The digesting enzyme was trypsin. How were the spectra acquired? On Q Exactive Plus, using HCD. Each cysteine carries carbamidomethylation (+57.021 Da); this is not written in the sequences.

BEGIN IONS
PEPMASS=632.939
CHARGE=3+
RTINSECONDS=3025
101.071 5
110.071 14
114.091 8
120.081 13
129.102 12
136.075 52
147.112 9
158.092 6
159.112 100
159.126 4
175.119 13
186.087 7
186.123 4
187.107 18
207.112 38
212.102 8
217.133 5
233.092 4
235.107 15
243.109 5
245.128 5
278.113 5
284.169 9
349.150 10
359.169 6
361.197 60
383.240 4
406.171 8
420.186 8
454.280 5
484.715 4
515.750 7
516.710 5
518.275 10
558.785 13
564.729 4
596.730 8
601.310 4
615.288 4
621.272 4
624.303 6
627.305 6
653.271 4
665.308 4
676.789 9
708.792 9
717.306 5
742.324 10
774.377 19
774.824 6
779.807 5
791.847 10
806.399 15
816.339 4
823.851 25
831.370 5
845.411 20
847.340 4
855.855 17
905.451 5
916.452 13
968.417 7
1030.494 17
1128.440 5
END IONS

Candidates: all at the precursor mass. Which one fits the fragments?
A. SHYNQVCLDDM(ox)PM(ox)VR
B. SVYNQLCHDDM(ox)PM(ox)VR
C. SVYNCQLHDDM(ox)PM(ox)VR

The answer is SVYNQLCHDDM(ox)PM(ox)VR, option B. A count of matched b and y ions gives 3 for A, 9 for B and 7 for C.

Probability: 0.99
Fragment annotation: 175.119 y1, 518.275 y4, 665.308 y5, 516.710 y8++, 596.730 y9++, 653.271 y10++, 717.306 y11++, 855.855 y13++, 187.107 b2, 158.092 y1-NH3, 454.280 y4-CH4SO, 601.310 y5-CH4SO, 831.370 y7-CH4SO, 968.417 y8-CH4SO, 484.715 y8-CH4SO++, 564.729 y9-CH4SO++, 621.272 y10-CH4SO++, 708.792 y11-NH3++, 823.851 y13-CH4SO++, 847.340 y13-NH3++, 159.112 a2, 406.171 int YNQ, 101.071 Q immonium, 110.071 H immonium, 136.075 Y immonium
Another precursor seems to contribute: SFNAAFEDVHK, 2+, precursor 632.80. Ions: 147.112 y1, 235.107 b2, 284.169 y2, 349.150 b3, 383.240 y3, 420.186 b4, 627.305 y5, 774.377 y6, 845.411 y7, 916.452 y8, 1030.494 y9